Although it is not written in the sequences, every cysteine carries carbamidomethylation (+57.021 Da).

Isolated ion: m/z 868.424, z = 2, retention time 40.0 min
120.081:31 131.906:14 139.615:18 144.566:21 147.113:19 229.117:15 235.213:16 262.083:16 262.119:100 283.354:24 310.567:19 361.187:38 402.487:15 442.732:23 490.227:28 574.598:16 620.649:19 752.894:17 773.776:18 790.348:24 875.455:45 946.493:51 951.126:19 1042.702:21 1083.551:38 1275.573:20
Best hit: FNVEYHAGGATQNSIK
Posterior probability: 0.99
Could also be: nothing close
Elemental formula: C76H114N22O25
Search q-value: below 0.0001
Explained peaks: 120.081 -> imm. F; 147.113 -> y1; 229.117 -> int(VE); 262.119 -> b2; 361.187 -> b3; 490.227 -> b4; 790.348 -> b6; 875.455 -> y9; 946.493 -> y10; 1083.551 -> y11; 1275.573 -> b12

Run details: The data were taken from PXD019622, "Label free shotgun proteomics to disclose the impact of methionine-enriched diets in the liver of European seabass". This sample is of Dicentrarchus labrax origin. Recorded for this sample: material: liver; time: 85 days of feeding. The sample was digested using trypsin. Spectrometer: Q Exactive.